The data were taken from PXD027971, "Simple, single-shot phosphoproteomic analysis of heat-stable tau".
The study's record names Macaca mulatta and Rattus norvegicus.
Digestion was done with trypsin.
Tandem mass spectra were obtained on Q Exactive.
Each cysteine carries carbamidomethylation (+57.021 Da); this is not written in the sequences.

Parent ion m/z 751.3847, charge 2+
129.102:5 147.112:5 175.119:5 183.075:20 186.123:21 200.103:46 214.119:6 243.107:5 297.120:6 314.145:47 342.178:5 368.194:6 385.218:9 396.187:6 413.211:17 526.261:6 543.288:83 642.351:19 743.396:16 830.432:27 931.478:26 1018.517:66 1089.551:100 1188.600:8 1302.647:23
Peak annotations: 175.119 [y1] | 183.075 [b2-NH3] | 186.123 [int(NV-CO)] | 200.103 [b2] | 214.119 [int(NV)] | 243.107 [int(QN)] | 297.120 [b3-NH3] | 314.145 [b3] | 342.178 [y3-NH3] | 385.218 [a4] | 396.187 [b4-NH3] | 413.211 [b4] | 526.261 [y5-NH3] | 543.288 [y5] | 642.351 [y6] | 743.396 [y7] | 830.432 [y8] | 931.478 [y9] | 1018.517 [y10] | 1089.551 [y11] | 1188.600 [y12] | 1302.647 [y13]
Top hit: AQNVASTSTVPSPSR (confidence 0.99)
Modified residues: none | Explained intensity: 97% | Bonds covered: 10 of 14 | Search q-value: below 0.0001 | Precursor neutral mass: 1500.755 Da